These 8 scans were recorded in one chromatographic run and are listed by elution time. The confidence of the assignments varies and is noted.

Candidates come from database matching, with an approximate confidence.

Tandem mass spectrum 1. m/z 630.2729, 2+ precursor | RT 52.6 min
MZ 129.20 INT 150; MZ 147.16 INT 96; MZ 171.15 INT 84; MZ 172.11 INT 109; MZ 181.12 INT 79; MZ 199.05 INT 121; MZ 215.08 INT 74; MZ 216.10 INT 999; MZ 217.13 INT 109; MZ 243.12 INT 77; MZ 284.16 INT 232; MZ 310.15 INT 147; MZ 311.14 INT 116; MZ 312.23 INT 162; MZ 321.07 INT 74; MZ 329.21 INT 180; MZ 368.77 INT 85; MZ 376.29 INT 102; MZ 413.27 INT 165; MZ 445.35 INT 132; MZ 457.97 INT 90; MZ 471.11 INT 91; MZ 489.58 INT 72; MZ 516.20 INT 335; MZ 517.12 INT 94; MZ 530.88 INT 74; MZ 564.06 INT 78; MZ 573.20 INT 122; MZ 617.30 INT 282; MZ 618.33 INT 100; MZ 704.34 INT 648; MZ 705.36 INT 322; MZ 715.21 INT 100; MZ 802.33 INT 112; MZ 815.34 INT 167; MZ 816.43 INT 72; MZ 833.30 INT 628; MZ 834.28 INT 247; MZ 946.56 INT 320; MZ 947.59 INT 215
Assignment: TNLESTAS(+79.97)NSR, 75%; alternatively TNLESTASNS(+79.97)R, 20%
These differ only in where the modification sits.
Interpreted peaks under the best match: 199.05 (b2-NH3+) | 216.10 (b2+) | 312.23 (b3-NH3+) | 329.21 (b3+) | 376.29 (y3+) | 445.35 (y4-H3PO4+) | 516.20 (y5-H3PO4+) | 517.12 (y5-H3PO4+ isotope) | 530.88 (y10-H3PO4++) | 617.30 (y6-H3PO4+) | 618.33 (y6-H3PO4+ isotope) | 704.34 (y7-H3PO4+) | 705.36 (y7-H3PO4+ isotope) | 715.21 (y6+) | 802.33 (y7+) | 833.30 (y8-H3PO4+) | 834.28 (y8-H3PO4+ isotope) | 946.56 (y9-H3PO4+) | 947.59 (y9-H3PO4+ isotope)

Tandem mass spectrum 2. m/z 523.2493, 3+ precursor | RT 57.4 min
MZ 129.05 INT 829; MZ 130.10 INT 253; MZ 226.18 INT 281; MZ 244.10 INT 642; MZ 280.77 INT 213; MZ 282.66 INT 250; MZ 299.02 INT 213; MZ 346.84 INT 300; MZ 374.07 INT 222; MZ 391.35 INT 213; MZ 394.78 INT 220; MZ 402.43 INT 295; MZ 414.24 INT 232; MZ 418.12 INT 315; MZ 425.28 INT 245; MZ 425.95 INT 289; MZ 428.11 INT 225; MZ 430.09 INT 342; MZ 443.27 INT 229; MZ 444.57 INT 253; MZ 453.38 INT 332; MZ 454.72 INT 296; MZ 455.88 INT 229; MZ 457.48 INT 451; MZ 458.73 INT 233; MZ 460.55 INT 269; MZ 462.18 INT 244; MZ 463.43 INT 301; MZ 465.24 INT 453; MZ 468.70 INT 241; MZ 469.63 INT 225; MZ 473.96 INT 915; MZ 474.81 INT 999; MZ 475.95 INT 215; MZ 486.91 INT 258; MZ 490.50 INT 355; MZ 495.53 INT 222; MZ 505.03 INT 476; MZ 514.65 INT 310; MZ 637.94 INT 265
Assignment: NTMSKPSNSS(+79.97)PIPK, 30%; alternatively NT(+79.97)MSKPSNSSPIPK, 25%; alternatively NTMSKPSNS(+79.97)SPIPK, 15%; alternatively NTMSKPS(+79.97)NSSPIPK, 10%
These differ only in where the modification sits.
Interpreted peaks under the best match: 129.05 (y1-H2O+) | 226.18 (y2-H2O+) | 244.10 (y2+) | 374.07 (b7++) | 473.96 (b9++) | 490.50 (prec-H3PO4+++)

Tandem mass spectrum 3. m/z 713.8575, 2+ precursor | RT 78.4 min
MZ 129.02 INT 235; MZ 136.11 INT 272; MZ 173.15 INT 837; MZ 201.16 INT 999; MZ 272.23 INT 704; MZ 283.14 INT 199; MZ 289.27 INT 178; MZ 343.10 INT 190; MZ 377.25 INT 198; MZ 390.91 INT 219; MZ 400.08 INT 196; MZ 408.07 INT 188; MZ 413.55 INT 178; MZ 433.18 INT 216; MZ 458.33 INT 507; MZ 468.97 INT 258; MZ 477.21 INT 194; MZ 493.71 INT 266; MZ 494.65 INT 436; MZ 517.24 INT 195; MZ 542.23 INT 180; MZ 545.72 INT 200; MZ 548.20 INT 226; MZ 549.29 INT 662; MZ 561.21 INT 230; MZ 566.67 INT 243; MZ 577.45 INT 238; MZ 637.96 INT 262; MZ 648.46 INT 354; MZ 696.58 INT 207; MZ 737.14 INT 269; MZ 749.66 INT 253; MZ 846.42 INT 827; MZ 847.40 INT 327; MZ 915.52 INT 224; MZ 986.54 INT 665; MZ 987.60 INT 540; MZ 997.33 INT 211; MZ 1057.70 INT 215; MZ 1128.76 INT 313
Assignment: SIAAAS(+79.97)PTVTATTR, 99%
Interpreted peaks: 173.15 (a2+) | 201.16 (b2+) | 272.23 (b3+) | 343.10 (b4+) | 377.25 (y3+) | 458.33 (y9-H3PO4++) | 549.29 (y5+) | 648.46 (y6+) | 749.66 (y7+) | 846.42 (y8+) | 847.40 (y8+ isotope) | 915.52 (y9-H3PO4+) | 986.54 (y10-H3PO4+) | 1057.70 (y11-H3PO4+) | 1128.76 (y12-H3PO4+)

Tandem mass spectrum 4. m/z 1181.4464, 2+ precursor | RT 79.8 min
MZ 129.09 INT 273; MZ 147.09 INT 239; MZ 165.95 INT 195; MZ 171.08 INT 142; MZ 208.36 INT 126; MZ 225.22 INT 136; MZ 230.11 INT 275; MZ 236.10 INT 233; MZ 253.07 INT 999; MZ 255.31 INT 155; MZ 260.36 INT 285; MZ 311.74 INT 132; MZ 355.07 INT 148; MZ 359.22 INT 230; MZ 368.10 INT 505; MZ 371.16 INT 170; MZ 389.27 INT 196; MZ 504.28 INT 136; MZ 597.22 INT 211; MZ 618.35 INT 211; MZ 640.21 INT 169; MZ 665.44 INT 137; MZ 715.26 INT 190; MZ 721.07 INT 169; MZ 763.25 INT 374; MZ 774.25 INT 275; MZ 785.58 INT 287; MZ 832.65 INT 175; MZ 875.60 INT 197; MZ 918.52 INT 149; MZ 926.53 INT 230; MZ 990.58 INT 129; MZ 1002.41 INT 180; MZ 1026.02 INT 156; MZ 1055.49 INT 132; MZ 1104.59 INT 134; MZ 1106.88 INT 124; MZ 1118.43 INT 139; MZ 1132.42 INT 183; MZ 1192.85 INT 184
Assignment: DHDDNSDY(+79.97)ESNDTGVNDELK, 40%; alternatively DHDDNS(+79.97)DYESNDTGVNDELK, 40%; alternatively DHDDNSDYES(+79.97)NDTGVNDELK, 15%
These differ only in where the modification sits.
Interpreted peaks under the best match: 129.09 (y1-H2O+) | 147.09 (y1+) | 225.22 (a2+) | 253.07 (b2+) | 260.36 (y2+) | 368.10 (b3+) | 389.27 (y3+) | 504.28 (y4+) | 597.22 (b5+) | 618.35 (y5+) | 774.25 (y7+) | 875.60 (y8+) | 990.58 (y9+) | 1055.49 (y18++) | 1104.59 (y10+)

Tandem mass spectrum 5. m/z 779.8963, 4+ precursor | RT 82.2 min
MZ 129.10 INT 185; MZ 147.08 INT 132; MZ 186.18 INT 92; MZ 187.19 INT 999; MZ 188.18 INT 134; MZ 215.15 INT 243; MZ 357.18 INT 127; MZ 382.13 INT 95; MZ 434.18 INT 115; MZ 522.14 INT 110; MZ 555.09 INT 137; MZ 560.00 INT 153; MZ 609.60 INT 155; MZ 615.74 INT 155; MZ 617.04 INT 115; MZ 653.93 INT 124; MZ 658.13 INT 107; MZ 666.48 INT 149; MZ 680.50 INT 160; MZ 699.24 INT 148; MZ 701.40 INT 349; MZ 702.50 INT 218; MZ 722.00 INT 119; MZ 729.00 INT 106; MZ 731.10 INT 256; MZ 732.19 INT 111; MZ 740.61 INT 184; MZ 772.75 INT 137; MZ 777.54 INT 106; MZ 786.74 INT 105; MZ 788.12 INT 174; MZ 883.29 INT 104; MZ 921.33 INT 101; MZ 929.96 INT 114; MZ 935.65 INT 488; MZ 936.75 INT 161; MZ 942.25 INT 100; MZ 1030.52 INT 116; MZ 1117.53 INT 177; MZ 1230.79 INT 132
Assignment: TIAS(+79.97)PQRPLSGQNVNNELSNSKPAVSAEK, 65%; alternatively TIASPQRPLS(+79.97)GQNVNNELSNSKPAVSAEK, 25%
These differ only in where the modification sits.
Interpreted peaks under the best match: 129.10 (y1-H2O+) | 147.08 (y1+) | 187.19 (a2+) | 215.15 (b2+) | 434.18 (y4+) | 680.50 (y13++) | 701.40 (y7+) | 935.65 (y27-H3PO4+++ or b17-NH3++) | 1030.52 (y10+) | 1117.53 (y11+) | 1230.79 (y12+)

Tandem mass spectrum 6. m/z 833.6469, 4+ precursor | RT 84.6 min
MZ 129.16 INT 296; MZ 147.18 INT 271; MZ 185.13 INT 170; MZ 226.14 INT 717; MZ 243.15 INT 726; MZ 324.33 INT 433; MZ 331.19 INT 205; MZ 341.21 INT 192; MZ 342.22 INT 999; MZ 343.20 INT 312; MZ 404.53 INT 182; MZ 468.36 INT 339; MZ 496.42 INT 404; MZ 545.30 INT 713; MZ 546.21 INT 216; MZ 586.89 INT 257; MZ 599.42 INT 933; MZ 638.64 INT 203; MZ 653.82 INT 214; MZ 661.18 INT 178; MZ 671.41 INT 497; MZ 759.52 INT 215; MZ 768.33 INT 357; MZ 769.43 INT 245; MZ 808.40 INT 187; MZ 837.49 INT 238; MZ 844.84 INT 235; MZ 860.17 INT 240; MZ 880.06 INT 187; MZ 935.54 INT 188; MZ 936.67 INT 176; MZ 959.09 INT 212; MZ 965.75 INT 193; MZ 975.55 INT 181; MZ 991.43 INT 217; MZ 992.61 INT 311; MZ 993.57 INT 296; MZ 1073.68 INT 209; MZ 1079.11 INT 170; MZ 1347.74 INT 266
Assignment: NKVPQISTNQSHPSAVSTANT(+79.97)PGPS(+79.97)PNEALK, 55%; alternatively NKVPQISTNQSHPSAVS(+79.97)TANTPGPS(+79.97)PNEALK, 15%; alternatively NKVPQISTNQSHPSAVST(+79.97)ANTPGPS(+79.97)PNEALK, 10%
These differ only in where the modification sits.
Interpreted peaks under the best match: 129.16 (y1-H2O+) | 147.18 (y1+) | 226.14 (b2-NH3+) | 243.15 (b2+) | 324.33 (b3-H2O+) | 331.19 (y3+) | 342.22 (b3+) | 468.36 (y8++) | 496.42 (y10-H3PO4++) | 545.30 (y10++) | 586.89 (y11-H3PO4++ or b17-H2O+++) | 599.42 (b11++) | 671.41 (y6+) | 837.49 (y8-H3PO4+) | 844.84 (b16++) | 935.54 (y8+) | 992.61 (y9+)

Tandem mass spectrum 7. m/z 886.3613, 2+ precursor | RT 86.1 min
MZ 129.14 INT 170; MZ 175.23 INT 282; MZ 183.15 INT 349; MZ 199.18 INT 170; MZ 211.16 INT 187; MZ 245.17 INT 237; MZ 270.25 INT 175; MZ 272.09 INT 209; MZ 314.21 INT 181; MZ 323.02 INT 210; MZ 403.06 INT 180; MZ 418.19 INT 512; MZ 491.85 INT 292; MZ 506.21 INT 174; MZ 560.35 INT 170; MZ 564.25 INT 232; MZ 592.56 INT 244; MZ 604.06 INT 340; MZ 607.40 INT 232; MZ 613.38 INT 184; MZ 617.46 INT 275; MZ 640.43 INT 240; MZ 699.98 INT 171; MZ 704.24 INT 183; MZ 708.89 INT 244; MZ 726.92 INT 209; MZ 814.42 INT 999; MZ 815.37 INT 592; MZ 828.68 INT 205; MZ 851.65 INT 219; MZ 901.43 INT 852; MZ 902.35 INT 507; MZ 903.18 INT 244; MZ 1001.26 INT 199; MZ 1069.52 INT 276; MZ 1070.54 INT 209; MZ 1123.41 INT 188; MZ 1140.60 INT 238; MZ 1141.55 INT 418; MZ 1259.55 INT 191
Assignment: DSSDEAS(+79.97)VSPIADNER, 80%; alternatively DSSDEASVS(+79.97)PIADNER, 10%
These differ only in where the modification sits.
Interpreted peaks under the best match: 175.23 (y1+) | 272.09 (b3-H2O+) | 418.19 (y3+) | 491.85 (y9-H2O++) | 506.21 (a5+) | 604.06 (y5+) | 814.42 (y7+) | 815.37 (y7+ isotope) | 901.43 (y8+) | 902.35 (y8+ isotope) | 1069.52 (y10-H3PO4+) | 1140.60 (y11-H3PO4+) | 1141.55 (b12-H3PO4+)

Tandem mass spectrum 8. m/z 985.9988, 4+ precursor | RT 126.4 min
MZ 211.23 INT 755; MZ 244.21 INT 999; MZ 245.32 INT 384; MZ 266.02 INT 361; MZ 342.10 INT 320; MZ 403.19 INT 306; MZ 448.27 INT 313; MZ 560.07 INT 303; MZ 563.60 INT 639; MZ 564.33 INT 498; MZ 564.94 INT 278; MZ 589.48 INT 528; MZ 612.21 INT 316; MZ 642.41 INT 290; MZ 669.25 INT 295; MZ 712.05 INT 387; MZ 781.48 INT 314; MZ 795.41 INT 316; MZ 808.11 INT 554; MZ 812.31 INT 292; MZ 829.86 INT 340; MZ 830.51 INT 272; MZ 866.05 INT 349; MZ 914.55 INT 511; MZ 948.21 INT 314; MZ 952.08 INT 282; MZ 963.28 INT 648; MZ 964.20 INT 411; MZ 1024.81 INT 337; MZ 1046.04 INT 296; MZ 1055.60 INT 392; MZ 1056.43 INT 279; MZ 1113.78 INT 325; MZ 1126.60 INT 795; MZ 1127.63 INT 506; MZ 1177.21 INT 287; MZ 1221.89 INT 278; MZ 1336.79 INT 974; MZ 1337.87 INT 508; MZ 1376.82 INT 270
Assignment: ASAFS(+79.97)NNTAPSTSNNIGSNTPPAPLLPLPSLSQQNKPK, 25%; alternatively AS(+79.97)AFSNNTAPSTSNNIGSNTPPAPLLPLPSLSQQNKPK, 10%; alternatively ASAFSNNTAPS(+79.97)TSNNIGSNTPPAPLLPLPSLSQQNKPK, 10%; alternatively ASAFSNNTAPSTSNNIGSNT(+79.97)PPAPLLPLPSLSQQNKPK, 10%
These differ only in where the modification sits.
Interpreted peaks under the best match: 244.21 (y2+) | 564.94 (b11++) | 669.25 (y12++) | 812.31 (y7-NH3+) | 830.51 (y15++) | 866.05 (y16++) | 914.55 (y17++) | 963.28 (y18++) | 1126.60 (y10+) | 1127.63 (y10+ isotope) | 1221.89 (y11-H2O+) | 1336.79 (y12+) | 1337.87 (y12+ isotope)

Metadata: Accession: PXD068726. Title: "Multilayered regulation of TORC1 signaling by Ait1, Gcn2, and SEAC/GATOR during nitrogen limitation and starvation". The sample derives from Saccharomyces cerevisiae. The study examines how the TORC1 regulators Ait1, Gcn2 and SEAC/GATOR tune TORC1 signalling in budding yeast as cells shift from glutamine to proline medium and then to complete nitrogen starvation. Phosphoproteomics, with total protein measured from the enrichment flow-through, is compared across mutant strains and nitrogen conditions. Proteins were subjected to digestion with trypsin. MS instrument: Orbitrap Fusion Lumos. MS2 resolution: low (0.5 m/z tolerance).